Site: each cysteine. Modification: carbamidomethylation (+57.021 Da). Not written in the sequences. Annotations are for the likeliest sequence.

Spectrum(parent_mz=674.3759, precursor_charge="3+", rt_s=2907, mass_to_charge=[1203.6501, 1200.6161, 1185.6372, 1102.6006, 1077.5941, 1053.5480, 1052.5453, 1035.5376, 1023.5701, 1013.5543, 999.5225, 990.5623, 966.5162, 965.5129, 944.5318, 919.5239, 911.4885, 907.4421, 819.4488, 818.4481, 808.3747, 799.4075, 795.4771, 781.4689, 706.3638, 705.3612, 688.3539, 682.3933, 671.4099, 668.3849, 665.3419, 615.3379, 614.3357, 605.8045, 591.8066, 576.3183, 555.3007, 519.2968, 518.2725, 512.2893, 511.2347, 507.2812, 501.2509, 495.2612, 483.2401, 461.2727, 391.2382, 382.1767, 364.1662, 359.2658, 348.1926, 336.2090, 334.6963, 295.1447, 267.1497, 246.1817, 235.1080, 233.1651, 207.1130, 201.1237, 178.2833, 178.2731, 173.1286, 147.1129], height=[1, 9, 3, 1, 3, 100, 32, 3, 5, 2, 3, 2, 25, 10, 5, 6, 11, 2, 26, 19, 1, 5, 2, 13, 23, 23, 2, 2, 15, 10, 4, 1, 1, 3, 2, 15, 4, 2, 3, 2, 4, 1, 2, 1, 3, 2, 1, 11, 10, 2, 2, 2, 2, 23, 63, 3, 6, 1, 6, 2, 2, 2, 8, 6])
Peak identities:
147.1129 → y1 +K
461.2727 → y4 +SVQ
671.4099 → y6 +PL
336.2090 → y6++
919.5239 → y8 +TF
990.5623 → y9 +A
1077.5941 → y10 +S
555.3007 → b4
668.3849 → b5 +L
334.6963 → b5++
781.4689 → b6 +L
391.2382 → b6++
944.5318 → b7 +Y
1102.6006 → b9 +SA
1203.6501 → b10 +T
1013.5543 → b8-H2O
507.2812 → b8-H2O++
1185.6372 → b10-H2O
Best match: [Carbamyl]-NRQILLYSATFPLSVQK, 30%
Measured neutral mass: 2020.106 Da

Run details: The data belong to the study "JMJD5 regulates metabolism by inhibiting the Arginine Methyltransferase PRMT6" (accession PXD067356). Species listed for the study: Homo sapiens and Mus musculus. Sample conditions: genotype: JMJD5 wild type. Proteolytic enzyme: trypsin. Mass spectrometer Orbitrap Fusion Lumos, fragmentation HCD.